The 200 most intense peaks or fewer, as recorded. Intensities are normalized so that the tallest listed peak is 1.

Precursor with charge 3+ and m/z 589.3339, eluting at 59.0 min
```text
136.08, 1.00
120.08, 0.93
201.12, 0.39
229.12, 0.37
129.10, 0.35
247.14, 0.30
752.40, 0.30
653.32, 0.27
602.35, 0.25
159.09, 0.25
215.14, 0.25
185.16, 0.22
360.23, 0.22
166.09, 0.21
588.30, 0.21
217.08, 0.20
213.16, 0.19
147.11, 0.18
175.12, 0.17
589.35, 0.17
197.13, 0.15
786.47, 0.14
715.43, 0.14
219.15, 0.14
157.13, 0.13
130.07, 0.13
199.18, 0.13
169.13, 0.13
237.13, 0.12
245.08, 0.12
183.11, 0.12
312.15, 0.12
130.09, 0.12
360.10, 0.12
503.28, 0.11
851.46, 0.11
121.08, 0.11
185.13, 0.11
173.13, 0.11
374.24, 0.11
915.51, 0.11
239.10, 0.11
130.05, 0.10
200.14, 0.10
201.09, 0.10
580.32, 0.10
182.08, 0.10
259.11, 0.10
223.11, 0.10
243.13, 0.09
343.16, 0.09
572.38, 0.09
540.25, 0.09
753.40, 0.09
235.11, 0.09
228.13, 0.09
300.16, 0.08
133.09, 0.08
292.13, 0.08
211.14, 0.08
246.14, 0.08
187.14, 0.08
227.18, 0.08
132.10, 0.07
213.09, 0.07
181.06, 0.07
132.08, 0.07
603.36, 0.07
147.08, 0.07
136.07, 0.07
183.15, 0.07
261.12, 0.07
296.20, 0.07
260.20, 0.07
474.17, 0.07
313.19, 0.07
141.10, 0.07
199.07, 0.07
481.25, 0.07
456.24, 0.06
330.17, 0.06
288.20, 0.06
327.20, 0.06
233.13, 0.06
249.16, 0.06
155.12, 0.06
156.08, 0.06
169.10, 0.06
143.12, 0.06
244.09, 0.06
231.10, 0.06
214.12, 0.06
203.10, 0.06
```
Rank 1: VHSTDLVVEAIVENLK
How sure: 90%
Modified residues: none
Calculated monoisotopic mass: 1764.9622 Da
Mass error: +10.0 ppm
Share of listed intensity explained: 20%
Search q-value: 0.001
From protein: Hydroxyacyl-coenzyme A dehydrogenase, mitochondrial (Hadh, Q61425)
Residues: 110-125
Species: Mus musculus
Precursor neutral mass: 1764.980 Da
Fragment matches: 129.10 y1-H2O, 130.09 y1-NH3, 147.11 y1, 237.13 b2, 260.20 y2, 374.24 y3, 503.28 y4, 540.25 b5, 602.35 y5, 603.36 y5 iso1, 653.32 b6, 715.43 y6, 752.40 b7, 753.40 b7 iso1, 786.47 y7, 851.46 b8, 915.51 y8

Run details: The analysed material came from Mus musculus. Sample details: material: kidney mitochondrial membranes; genotype: Ndufs4 knockout (-/-); health: Leigh syndrome model; time: age 4-5 weeks. The proteins underwent trypsin digestion. Instrument: Q Exactive HF, HCD.